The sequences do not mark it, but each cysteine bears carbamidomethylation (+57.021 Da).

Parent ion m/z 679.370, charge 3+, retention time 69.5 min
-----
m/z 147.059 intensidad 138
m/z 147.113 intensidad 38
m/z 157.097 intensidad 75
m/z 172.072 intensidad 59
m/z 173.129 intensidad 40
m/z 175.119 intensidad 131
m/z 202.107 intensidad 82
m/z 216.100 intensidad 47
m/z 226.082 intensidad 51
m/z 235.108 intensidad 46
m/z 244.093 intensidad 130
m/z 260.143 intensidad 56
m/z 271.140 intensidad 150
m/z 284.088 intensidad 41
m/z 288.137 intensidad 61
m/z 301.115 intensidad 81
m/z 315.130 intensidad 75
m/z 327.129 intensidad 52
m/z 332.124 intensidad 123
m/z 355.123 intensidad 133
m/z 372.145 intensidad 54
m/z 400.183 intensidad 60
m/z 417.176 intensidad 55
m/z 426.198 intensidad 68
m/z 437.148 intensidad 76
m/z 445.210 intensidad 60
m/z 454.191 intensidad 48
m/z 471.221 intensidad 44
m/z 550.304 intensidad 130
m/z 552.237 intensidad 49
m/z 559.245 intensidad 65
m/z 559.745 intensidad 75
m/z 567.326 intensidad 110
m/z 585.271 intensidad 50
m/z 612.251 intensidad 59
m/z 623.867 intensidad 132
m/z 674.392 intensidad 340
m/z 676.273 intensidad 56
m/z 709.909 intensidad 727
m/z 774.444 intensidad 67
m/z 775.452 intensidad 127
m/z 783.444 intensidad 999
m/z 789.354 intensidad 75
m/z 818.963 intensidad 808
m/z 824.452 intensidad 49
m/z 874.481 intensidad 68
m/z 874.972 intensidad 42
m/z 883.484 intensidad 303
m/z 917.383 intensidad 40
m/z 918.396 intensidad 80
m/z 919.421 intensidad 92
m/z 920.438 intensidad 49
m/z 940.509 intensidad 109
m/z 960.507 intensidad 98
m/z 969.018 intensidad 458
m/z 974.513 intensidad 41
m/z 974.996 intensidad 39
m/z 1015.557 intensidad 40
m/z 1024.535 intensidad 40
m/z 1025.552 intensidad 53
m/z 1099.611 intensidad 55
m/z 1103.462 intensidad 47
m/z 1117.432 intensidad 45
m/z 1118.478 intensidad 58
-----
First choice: VGNEAFATLTTRPGVSIFR (99%)
Molecular formula: C91H146N26O27
Monoisotopic mass: 2035.0851 Da
Protein match: Lipase (Esi_0000_0546, D8LBM6)
Precursor neutral mass: 2035.088 Da
Peaks accounted for:
-----
m/z 147.059 intensidad 138 (none)
m/z 147.113 intensidad 38 (none)
m/z 157.097 intensidad 75 (b(2))
m/z 172.072 intensidad 59 (int(GN))
m/z 173.129 intensidad 40 (none)
m/z 175.119 intensidad 131 (y(1))
m/z 202.107 intensidad 82 (none)
m/z 216.100 intensidad 47 (int(NE-CO))
m/z 226.082 intensidad 51 (int(NE-H2O))
m/z 235.108 intensidad 46 (none)
m/z 244.093 intensidad 130 (int(NE))
m/z 260.143 intensidad 56 (none)
m/z 271.140 intensidad 150 (b(3))
m/z 284.088 intensidad 41 (none)
m/z 288.137 intensidad 61 (none)
m/z 301.115 intensidad 81 (int(GNE))
m/z 315.130 intensidad 75 (int(NEA))
m/z 327.129 intensidad 52 (none)
m/z 332.124 intensidad 123 (none)
m/z 355.123 intensidad 133 (none)
m/z 372.145 intensidad 54 (none)
m/z 400.183 intensidad 60 (b(4))
m/z 417.176 intensidad 55 (none)
m/z 426.198 intensidad 68 (none)
m/z 437.148 intensidad 76 (none)
m/z 445.210 intensidad 60 (none)
m/z 454.191 intensidad 48 (b(5)-NH3)
m/z 471.221 intensidad 44 (b(5))
m/z 550.304 intensidad 130 (none)
m/z 552.237 intensidad 49 (none)
m/z 559.245 intensidad 65 (none)
m/z 559.745 intensidad 75 (none)
m/z 567.326 intensidad 110 (y(10)^2)
m/z 585.271 intensidad 50 (none)
m/z 612.251 intensidad 59 (none)
m/z 623.867 intensidad 132 (y(11)^2)
m/z 674.392 intensidad 340 (y(12)^2)
m/z 676.273 intensidad 56 (none)
m/z 709.909 intensidad 727 (y(13)^2)
m/z 774.444 intensidad 67 (y(14)-H2O^2)
m/z 775.452 intensidad 127 (y(7))
m/z 783.444 intensidad 999 (y(14)^2)
m/z 789.354 intensidad 75 (none)
m/z 818.963 intensidad 808 (y(15)^2)
m/z 824.452 intensidad 49 (none)
m/z 874.481 intensidad 68 (y(16)-H2O^2)
m/z 874.972 intensidad 42 (y(16)-NH3^2)
m/z 883.484 intensidad 303 (y(16)^2)
m/z 917.383 intensidad 40 (none)
m/z 918.396 intensidad 80 (none)
m/z 919.421 intensidad 92 (none)
m/z 920.438 intensidad 49 (none)
m/z 940.509 intensidad 109 (y(17)^2)
m/z 960.507 intensidad 98 (y(18)-NH3^2)
m/z 969.018 intensidad 458 (y(18)^2)
m/z 974.513 intensidad 41 (none)
m/z 974.996 intensidad 39 (none)
m/z 1015.557 intensidad 40 (none)
m/z 1024.535 intensidad 40 (none)
m/z 1025.552 intensidad 53 (none)
m/z 1099.611 intensidad 55 (none)
m/z 1103.462 intensidad 47 (none)
m/z 1117.432 intensidad 45 (none)
m/z 1118.478 intensidad 58 (none)
-----

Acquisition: Sample source (organism): Ectocarpus siliculosus. Sample details: strain: Ec32; material: histones from isolated nuclei; extract: acid-extracted histones, SDS-PAGE gel band, protease digest. The digestion used trypsin. Precursors were fragmented using HCD; instrument: Q Exactive HF-X.